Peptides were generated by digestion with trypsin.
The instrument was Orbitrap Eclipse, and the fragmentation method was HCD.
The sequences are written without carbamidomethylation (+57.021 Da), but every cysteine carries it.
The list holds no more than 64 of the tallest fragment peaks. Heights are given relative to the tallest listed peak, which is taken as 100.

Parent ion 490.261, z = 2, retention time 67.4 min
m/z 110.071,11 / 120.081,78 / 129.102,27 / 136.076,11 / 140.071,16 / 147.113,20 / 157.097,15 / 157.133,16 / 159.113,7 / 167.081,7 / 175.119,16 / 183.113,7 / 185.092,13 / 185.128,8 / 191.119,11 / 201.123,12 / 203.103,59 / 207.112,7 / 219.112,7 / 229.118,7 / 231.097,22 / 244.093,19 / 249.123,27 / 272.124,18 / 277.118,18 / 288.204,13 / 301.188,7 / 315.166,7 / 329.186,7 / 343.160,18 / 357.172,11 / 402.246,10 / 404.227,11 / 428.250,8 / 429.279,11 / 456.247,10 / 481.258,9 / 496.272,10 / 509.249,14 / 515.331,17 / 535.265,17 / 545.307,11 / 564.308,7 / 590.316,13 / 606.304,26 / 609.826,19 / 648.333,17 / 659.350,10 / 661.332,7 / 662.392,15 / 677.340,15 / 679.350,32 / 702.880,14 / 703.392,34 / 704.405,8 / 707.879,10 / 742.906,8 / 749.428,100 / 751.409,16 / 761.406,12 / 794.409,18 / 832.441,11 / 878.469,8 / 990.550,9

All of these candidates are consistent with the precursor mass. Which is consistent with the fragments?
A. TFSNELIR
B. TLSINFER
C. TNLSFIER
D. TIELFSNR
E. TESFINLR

Choice E (TESFINLR). Totals of matched b and y ions: 4 for A, 2 for B, 4 for C, 2 for D and 8 for E.

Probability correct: 0.99
Ion assignments: F immonium 120.081 | y1 175.119 | a2 203.103 | b2 231.097 | y2 288.204 | y3 402.246 | precursor-H2O²⁺ 481.258 | y4 515.331 | y5 662.392 | y6 749.428 | y7 878.469
Probably mixed in: VGDAIPSVEVFEREPGKK (4+, m/z 490.01): y1 147.113 | b2 157.097 | b3 272.124 | b4 343.160 | y4 429.279 | b5 456.247